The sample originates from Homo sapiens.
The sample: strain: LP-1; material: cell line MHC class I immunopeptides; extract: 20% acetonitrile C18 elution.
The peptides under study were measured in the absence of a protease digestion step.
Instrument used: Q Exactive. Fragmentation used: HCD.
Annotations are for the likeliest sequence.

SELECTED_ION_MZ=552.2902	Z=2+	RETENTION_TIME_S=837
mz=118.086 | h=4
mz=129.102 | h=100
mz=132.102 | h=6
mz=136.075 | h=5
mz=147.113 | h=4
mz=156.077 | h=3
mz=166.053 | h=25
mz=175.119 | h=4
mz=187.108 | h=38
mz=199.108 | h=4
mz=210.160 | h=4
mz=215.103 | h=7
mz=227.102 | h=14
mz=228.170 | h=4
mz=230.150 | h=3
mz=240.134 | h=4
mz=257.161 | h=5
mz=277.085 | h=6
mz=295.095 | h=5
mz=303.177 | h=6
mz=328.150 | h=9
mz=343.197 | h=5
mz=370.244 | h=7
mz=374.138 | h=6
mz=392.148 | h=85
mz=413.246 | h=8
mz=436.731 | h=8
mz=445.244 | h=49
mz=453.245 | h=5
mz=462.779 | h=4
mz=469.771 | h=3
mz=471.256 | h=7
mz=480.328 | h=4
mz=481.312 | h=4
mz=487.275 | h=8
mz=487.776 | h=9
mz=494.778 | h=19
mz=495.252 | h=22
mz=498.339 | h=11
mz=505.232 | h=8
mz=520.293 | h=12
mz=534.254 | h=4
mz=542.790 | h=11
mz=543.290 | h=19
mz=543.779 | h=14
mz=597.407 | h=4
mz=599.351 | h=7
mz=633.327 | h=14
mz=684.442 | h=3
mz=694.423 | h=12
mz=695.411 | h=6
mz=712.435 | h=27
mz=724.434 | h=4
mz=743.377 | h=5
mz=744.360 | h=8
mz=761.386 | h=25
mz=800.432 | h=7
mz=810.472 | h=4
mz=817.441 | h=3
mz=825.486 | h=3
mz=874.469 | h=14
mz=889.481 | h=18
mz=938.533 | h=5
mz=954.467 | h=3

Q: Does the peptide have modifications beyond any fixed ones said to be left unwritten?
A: Yes. Modification list: oxidation on M9.

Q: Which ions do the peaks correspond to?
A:
y1 +M(ox) 166.053
y2 +E 295.095
y3 +P 392.148
y4 +I 505.232
y5 +K 633.327
y6 +Q 761.386
y7 +K 889.481
y7^2 445.244
y8^2 +V 494.778
b2 +DV 215.103
b3 +K 343.197
b4 +Q 471.256
b5 +K 599.351
b6 +I 712.435
b8 +PE 938.533
b8^2 469.771
y2-H2O 277.085
y3-CH4SO 328.150
y3-H2O 374.138
y6-H2O 743.377
y6-NH3 744.360
y7-CH4SO 825.486
y7-CH4SO^2 413.246
y7-NH3^2 436.731
y8-CH4SO^2 462.779
b4-H2O 453.245
b6-H2O 694.423
b6-NH3 695.411
a2 187.108
a6 684.442
precursor-CH4SO^2 520.293
precursor-H2O^2 543.290
precursor-NH3^2 543.779
internal PE-CO 199.108
internal PE 227.102
internal VK 228.170
internal KQ 257.161
internal QKI 370.244
internal KQKI 498.339

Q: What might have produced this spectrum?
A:
1. DVKQKIPEM(ox) | 99%